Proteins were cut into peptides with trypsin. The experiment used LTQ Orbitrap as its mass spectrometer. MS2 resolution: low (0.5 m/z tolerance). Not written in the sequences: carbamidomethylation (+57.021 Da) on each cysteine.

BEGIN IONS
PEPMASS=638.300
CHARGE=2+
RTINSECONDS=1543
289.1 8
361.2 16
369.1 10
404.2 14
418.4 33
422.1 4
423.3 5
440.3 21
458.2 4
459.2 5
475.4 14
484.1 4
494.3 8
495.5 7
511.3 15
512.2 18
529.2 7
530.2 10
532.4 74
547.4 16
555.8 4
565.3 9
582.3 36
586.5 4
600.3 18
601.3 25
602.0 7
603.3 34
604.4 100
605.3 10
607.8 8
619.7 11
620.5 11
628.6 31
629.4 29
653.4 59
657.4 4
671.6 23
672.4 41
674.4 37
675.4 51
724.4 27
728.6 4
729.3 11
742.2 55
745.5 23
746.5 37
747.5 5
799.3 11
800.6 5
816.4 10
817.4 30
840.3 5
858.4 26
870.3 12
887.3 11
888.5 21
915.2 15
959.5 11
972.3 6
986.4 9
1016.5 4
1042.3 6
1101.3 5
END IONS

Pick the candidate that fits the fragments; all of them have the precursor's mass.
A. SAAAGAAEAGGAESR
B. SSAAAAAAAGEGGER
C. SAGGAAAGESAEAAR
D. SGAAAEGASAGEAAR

Best fit: B

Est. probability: 99%
Peak identities:
y3+: 361.2
y4+: 418.4
y5+: 547.4
y6+: 604.4
y7+: 675.4
y8+: 746.5
y9+: 817.4
y10+: 888.5
y11+: 959.5
b6+: 459.2
b8+: 601.3
b9+: 672.4
b11+: 858.4
y7-H2O+: 657.4
b11-H2O+: 840.3
a4+: 289.1
b7+ or y5-NH3+: 530.2
b10+ or y8-NH3+: 729.3
y6+ iso1: 605.3
y8+ iso1: 747.5